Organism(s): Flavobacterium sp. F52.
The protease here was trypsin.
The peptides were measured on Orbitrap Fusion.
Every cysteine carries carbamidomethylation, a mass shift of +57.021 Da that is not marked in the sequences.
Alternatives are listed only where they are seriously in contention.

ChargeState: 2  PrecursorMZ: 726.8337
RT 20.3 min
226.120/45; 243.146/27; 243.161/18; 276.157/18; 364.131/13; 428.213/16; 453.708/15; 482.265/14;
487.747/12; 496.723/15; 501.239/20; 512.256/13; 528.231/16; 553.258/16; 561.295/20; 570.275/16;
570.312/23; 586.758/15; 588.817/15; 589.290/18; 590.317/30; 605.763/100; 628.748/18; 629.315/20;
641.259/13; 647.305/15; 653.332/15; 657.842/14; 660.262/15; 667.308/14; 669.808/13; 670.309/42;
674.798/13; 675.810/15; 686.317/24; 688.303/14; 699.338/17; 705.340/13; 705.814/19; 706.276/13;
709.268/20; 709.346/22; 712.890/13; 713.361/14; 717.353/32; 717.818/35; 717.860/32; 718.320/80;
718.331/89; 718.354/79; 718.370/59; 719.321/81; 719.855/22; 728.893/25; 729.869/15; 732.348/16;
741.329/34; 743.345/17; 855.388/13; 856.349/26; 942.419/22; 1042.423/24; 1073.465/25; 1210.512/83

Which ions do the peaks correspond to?
y2 (276.16) | y4 (553.26) | y6 (741.33) | y7 (856.35) | y8 (1042.42) | y10 (1210.51) | y10++ (605.76) | y11++ (669.81) | b2 (243.15) | b2-NH3 (226.12) | precursor-H2O++ (717.82) | precursor-NH3++ (718.32)

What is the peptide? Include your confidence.
  NKPAWDGMNYEK | very high